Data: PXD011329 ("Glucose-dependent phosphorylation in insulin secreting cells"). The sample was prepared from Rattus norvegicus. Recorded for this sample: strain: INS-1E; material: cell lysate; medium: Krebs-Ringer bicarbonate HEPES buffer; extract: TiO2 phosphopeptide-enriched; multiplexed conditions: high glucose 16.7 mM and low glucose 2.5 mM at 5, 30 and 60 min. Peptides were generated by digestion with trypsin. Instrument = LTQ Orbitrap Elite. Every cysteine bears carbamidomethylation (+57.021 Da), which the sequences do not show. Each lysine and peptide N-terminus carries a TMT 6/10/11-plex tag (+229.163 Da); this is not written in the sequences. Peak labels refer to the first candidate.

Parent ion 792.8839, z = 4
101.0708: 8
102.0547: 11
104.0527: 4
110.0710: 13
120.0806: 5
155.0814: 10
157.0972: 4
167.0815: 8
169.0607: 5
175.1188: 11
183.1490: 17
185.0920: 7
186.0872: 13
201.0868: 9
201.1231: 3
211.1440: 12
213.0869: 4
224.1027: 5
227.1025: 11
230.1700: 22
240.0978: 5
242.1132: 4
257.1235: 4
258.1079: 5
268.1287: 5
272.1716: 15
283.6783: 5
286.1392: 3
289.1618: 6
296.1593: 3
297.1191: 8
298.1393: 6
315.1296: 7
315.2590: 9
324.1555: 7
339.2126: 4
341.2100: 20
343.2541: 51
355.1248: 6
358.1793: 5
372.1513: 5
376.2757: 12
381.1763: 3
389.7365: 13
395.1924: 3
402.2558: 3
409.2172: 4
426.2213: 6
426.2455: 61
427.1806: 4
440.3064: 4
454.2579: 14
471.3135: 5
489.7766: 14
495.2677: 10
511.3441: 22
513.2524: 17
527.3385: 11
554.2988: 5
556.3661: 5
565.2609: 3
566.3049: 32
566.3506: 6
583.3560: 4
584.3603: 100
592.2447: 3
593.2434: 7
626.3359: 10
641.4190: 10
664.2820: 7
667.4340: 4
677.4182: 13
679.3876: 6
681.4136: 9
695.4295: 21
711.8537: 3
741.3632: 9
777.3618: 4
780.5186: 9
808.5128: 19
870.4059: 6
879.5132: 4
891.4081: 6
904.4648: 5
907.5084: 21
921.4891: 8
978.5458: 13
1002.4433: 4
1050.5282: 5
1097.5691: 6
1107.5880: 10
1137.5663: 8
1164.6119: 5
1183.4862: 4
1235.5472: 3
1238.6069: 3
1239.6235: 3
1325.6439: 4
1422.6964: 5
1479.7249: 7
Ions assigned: y1 175.1188, y2 272.1716, y4 426.2455, y5 593.2434, y6 664.2820, y7 777.3618, y8 891.4081, y11 1235.5472, b1 343.2541, b2 440.3064, b3 527.3385, b4 584.3603, b5 681.4136, b7 907.5084, b8 978.5458, b9 1107.5880, b10 1164.6119, y4-NH3 409.2172, y5-H3PO4 495.2677, y6-H3PO4 566.3049, y7-H3PO4 679.3876, y9-H3PO4 921.4891, y9-NH3 1002.4433, y10-H3PO4 1050.5282, y11-H3PO4 1137.5663, y12-H3PO4 1238.6069, y13-H3PO4 1325.6439, y14-H3PO4 1422.6964, y14-H3PO4++ 711.8537, y15-H3PO4 1479.7249, b4-H2O 566.3506, a1 315.2590, a4 556.3661, a7 879.5132, internal GP 155.0814, internal PS-CO 157.0972, internal PS-H2O 167.0815, internal PS 185.0920, internal GQ 186.0872, internal EA 201.0868, internal PSG-H2O 224.1027, internal PE 227.1025, internal EQ-H2O 240.0978, internal PSG 242.1132, internal GQA 257.1235, internal EQ 258.1079, internal DLG 286.1392, internal EGQ-H2O 297.1191, internal PEA 298.1393, internal EGQ 315.1296, internal PPE 324.1555, internal EQN 372.1513, internal GPPE 381.1763, internal PPEA 395.1924, internal PEAE 427.1806, internal PSGPPE 565.2609, imm Q 101.0708, imm E 102.0547, intact tag 230.1700
Rank 1: LPSGPPEAEGQADLGPSTSEQNLAS[Phospho]PGPR - 99%
Modified residues: phosphorylation on S25
Elemental formula: C128[13C]4H212N36[15N]O51P
Calculated mass: 3167.4975 Da
Matched intensity: 64%
Bond coverage: 17 of 28
From protein: C2 calcium-dependent domain containing 4C (C2cd4c, A0ABK0LDH7)
Protein's organism: Rattus norvegicus
Measured neutral mass: 3167.506 Da
Order not shown by the fragments: P6-E7, Q11-T18, S19-Q21, P26-G27